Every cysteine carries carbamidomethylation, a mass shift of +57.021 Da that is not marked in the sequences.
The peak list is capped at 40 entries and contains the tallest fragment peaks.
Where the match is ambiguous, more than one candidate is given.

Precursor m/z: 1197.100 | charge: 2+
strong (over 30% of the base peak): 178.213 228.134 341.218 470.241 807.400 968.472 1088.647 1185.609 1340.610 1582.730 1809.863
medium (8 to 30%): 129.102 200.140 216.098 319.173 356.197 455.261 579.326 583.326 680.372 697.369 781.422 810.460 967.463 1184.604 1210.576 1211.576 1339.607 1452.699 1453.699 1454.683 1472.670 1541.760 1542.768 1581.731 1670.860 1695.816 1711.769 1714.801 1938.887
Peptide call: unidentified
Observed mass: 2392.185 Da

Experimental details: Sample source (organism): Borreliella burgdorferi. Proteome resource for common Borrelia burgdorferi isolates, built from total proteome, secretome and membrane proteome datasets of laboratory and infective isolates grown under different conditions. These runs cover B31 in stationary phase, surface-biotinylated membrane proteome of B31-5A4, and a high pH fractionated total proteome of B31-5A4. Recorded for this sample: run type: fraction series; strain: B31-5A4; extract: total proteome, high pH reversed-phase fractionation; fraction: fraction 6.